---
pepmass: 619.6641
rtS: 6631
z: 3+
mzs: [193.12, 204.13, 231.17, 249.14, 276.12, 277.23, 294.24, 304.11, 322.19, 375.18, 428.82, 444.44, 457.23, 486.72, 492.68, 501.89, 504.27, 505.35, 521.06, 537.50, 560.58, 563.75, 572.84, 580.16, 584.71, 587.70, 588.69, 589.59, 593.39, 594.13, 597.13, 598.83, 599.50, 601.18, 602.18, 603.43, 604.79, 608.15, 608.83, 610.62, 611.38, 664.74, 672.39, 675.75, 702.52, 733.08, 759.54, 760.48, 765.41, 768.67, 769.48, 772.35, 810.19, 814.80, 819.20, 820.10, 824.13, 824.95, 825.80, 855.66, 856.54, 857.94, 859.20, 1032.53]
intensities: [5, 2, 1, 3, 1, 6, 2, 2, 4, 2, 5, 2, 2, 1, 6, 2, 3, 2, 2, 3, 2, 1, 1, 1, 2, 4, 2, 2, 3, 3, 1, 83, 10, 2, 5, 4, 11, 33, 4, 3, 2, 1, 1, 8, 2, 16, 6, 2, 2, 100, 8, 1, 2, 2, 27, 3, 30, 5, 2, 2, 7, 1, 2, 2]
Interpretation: [Carbamidomethyl]-YTADYLADKGVVPFLK (0.85)
Theoretical neutral mass: 1855.9720 Da
Explained intensity: 39%
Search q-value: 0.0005
From protein: Fructose-bisphosphate aldolase class 1 (fda, A6QK93)
Residues: 86-101
Taxon: Staphylococcus aureus
Identified fragments:
768.67,y14++
819.20,y15++
733.08,y13++
675.75,y12++
759.54,y7
193.12,a1
603.43,y5
322.19,b2
537.50,y10++
594.13,y11++
504.27,y4
444.44,y8++
760.48,y7 isotope

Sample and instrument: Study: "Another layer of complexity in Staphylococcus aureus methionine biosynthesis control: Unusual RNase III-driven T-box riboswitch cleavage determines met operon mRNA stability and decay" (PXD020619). Biological source: Staphylococcus aureus subsp. aureus str. Newman. Sample conditions: strain: Newman; material: cells; medium: chemically defined medium without methionine; treatment: methionine addition after methionine deprivation; dose: 10 mM methionine; time: 60 min after methionine addition; method: Orbitrap Elite, label-free. Proteolysis was carried out with trypsin. These are CID spectra. The fragment scans are low resolution (about ±0.5 m/z).